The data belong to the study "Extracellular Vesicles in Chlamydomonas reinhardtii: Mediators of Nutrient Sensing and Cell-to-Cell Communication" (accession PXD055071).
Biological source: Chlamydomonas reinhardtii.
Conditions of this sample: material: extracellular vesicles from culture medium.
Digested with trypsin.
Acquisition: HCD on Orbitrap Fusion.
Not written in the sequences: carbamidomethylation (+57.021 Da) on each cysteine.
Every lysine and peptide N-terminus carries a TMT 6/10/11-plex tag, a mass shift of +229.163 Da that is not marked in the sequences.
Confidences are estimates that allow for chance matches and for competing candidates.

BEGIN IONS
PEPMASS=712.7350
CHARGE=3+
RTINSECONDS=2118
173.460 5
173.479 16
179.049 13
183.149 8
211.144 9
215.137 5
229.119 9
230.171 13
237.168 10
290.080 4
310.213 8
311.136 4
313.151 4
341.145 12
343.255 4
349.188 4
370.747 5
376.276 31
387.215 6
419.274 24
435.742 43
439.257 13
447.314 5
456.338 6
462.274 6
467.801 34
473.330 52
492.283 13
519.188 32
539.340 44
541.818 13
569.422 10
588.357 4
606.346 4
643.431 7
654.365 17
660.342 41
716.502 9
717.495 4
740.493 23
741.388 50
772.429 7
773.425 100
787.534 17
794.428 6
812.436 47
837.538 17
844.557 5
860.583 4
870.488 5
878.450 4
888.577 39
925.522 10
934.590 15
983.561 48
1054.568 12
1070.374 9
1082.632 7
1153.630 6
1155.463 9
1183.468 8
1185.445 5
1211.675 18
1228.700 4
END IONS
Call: DTVDIPIVEIASDYK (0.99)
Modifications: only the fixed ones; Chemical formula: C91[13C]8H160N18[15N]2O31; Theoretical neutral mass: 2135.1767 Da; Error: +3.0 ppm; Backbone bonds with an ion: 10 of 14; Organism: Chlamydomonas reinhardtii; Order taken from the database: D1-D4, A11-S12
Annotation:
ion	m/z
b5	773.425
b7	983.561
y5	812.436
y2	539.340
b4	660.342
y1	376.276
b9	1211.675
y3	654.365
DIPI internal	439.257
tag ion	230.171
y7	1054.568
y6	925.522
DI internal	229.119
IP internal	211.144
IP-CO internal	183.149
PIV internal	310.213
b8	1082.632
y5-H2O	794.428
y8	1153.630
b6	870.488